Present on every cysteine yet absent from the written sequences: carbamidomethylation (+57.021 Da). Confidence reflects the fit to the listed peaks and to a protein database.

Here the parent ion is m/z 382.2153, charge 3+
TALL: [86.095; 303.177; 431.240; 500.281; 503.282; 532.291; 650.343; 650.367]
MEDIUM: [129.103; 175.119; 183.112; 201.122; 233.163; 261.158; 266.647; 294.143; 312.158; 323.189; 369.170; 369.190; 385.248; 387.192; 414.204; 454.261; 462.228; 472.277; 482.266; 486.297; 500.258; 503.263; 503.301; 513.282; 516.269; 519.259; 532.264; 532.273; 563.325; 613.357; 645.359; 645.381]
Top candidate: EVTGIITQGAR
Conf.: 99%
Theoretical neutral mass: 1143.6248 Da
Precursor error: -0.6 ppm
Matched intensity: 55%
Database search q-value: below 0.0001
Protein's organism: Homo sapiens
Neutral mass: 1143.624 Da
Stretches of unproven order: E1-G4, G9-A10
Assignments:
m/z 532.291: y5
m/z 431.240: y4
m/z 303.177: y3
m/z 86.095: imm. L/I
m/z 500.281: b5
m/z 472.277: a5
m/z 414.204: y4-NH3
m/z 201.122: a2
m/z 369.170: b4-H2O
m/z 482.266: b5-H2O
m/z 312.158: b3-H2O
m/z 387.192: b4
m/z 266.647: y5++
m/z 645.359: y6
m/z 323.189: y6++
m/z 175.119: y1
m/z 613.357: b6
m/z 385.248: internal TGII

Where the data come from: Taxonomy: Homo sapiens. Recorded for this sample: material: induced pluripotent stem cells; strain: 32R1-P32. Digestion protease: trypsin. Tandem mass spectra were obtained on TripleTOF 5600.